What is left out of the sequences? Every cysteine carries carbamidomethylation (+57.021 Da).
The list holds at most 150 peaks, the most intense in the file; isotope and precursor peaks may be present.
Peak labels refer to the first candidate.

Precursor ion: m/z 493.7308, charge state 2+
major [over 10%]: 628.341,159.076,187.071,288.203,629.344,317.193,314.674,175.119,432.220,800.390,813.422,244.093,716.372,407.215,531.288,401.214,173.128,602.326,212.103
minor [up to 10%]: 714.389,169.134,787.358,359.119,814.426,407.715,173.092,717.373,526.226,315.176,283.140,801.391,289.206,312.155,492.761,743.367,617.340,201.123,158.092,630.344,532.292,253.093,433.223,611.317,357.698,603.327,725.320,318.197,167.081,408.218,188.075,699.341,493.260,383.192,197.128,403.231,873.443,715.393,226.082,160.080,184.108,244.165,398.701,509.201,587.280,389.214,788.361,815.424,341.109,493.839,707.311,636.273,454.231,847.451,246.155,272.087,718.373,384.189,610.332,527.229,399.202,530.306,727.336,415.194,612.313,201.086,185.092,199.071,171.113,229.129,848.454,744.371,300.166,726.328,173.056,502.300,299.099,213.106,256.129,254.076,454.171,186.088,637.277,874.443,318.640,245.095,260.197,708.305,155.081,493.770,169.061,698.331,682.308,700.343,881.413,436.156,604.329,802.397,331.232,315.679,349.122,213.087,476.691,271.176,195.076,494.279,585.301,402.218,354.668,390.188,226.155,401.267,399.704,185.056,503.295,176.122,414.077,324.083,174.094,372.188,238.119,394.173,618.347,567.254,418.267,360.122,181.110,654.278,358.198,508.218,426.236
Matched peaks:
y1 +R 175.119
y2 +A 246.155
y3 +A 317.193
y4 +D 432.220
y5 +V 531.288
y6 +P 628.341
y6++ 314.674
y7 +D 743.367
y7++ 372.188
y8 +G 800.390
b2 +DA 187.071
b3 +G 244.093
b4 +D 359.119
y1-NH3 158.092
y2-NH3 229.129
y3-NH3 300.166
y4-NH3 415.194
y6-H2O 610.332
y6-NH3 611.317
b2-H2O 169.061
b3-H2O 226.082
b4-H2O 341.109
a2 159.076
int(PV-CO) 169.134
int(GD) 173.056
int(DP-CO) 185.092
int(PV) 197.128
int(DP) 213.087
int(DPV) 312.155
int(PVDA) 383.192
int(PVDAA) 454.231
a2 M+1 160.080
y1 M+1 176.122
b2 M+1 188.075
b3 M+1 245.095
y6++ M+1 315.176
y6++ M+2 315.679
y3 M+1 318.197
b4 M+1 360.122
y4 M+1 433.223
y5 M+1 532.292
y6 M+1 629.344
y6 M+2 630.344
y7 M+1 744.371
y8 M+1 801.391
y8 M+2 802.397
Ranked matches:
1) DAGDPVDAAR: high, 99%
Molecular formula: C39H63N13O17
Explained intensity: 58%
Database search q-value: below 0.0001
From protein: Imidazole glycerol phosphate synthase subunit HisF (hisF, Q5LU99)
Position in protein: 28-37
Organism: Ruegeria pomeroyi
Measured neutral mass: 985.447 Da
Probable co-eluting peptide: TAPNAQDIR/2 at m/z 493.26, with b2 173.092, y2 288.203, b4 384.189, y3 403.231, y5 602.326, y6 716.372, y7 813.422

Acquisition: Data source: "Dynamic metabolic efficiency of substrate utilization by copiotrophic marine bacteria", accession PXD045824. Species in the dataset: Alteromonas macleodii and Ruegeria pomeroyi DSS-3. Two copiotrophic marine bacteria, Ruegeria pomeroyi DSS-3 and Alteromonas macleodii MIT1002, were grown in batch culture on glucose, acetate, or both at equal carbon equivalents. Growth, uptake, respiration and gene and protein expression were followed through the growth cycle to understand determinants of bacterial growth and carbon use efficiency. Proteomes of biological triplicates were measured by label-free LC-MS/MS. Sample conditions: strain: DSS-3; material: cells; medium: acetate. Enzyme used for proteolysis: trypsin. Which instrument? Orbitrap Fusion.